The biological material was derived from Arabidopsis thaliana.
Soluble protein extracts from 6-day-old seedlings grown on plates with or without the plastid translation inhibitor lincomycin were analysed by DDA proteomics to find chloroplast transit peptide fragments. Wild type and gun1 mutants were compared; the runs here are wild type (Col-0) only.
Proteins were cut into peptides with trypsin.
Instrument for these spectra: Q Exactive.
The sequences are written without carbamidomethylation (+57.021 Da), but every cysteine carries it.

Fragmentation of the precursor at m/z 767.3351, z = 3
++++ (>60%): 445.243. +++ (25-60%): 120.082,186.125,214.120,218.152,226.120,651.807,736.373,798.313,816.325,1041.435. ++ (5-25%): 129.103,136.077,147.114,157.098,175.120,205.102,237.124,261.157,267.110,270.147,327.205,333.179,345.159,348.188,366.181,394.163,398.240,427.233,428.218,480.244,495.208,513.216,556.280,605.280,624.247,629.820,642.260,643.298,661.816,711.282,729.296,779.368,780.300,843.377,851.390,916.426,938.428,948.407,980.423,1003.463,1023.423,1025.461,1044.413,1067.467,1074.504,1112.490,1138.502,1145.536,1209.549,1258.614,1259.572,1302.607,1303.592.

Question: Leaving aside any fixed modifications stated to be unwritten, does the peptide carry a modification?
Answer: Yes, list oxidation on M4.

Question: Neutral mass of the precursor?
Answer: Computed: 2298.983 Da. Method: (m/z − 1.00728) × 3.

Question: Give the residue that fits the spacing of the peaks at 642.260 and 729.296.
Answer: gap=87.036; residue=serine (S); residue mass=87.032

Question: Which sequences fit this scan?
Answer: EHVM[Oxidation]ESSPQFSSSDYQPSNK, 99%

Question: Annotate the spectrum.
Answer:
* 120.082 = imm. F
* 129.103 = y1-H2O
* 136.077 = imm. Y
* 147.114 = y1
* 214.120 = y4-H2O(2+)
* 226.120 = internal-PQ
* 261.157 = y2
* 267.110 = b2
* 348.188 = y3
* 366.181 = b3
* 427.233 = y4-H2O
* 428.218 = y4-NH3
* 445.243 = y4
* 495.208 = b4-H2O
* 513.216 = b4
* 556.280 = y5-NH3
* 624.247 = b5-H2O
* 642.260 = b5
* 711.282 = b6-H2O
* 729.296 = b6
* 736.373 = y6
* 798.313 = b7-H2O
* 816.325 = b7
* 851.390 = y7
* 938.428 = y8
* 1023.423 = b9-H2O
* 1025.461 = y9
* 1041.435 = b9
* 1112.490 = y10
* 1259.572 = y11

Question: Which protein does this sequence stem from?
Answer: NADPH-dependent aldehyde reductase 1, chloroplastic (ChlADR1, Q9FZ42), residues 15 to 34 (shared; other genes: 2).

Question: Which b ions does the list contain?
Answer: b2, b3, b4, b5, b6, b7 and b9.

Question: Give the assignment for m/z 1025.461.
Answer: m/z 1025.461 is labelled y9, which refers to the last 9 residues (SSDYQPSNK), charge 1+.